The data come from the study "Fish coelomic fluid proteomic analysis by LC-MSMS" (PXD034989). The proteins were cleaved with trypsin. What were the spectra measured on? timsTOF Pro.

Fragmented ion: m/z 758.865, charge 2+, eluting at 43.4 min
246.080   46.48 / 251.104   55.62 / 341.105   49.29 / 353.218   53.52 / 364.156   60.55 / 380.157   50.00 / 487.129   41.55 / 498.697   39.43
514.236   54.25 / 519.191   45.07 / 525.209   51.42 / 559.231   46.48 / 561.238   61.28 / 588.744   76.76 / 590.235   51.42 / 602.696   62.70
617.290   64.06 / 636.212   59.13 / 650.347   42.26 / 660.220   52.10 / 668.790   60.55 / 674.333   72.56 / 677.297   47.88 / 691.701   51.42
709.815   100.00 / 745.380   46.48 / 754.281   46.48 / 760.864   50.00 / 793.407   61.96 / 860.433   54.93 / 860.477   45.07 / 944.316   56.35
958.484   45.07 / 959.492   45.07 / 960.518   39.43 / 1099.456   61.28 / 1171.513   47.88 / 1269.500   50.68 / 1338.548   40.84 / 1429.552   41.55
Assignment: NEDSIVNQELAER [possible]
Neutral mass: 1515.715 Da
Peaks accounted for: {"341.105": "b3-H2O", "559.231": "b5", "745.380": "y6", "958.484": "y8", "959.492": "y8 isotope"}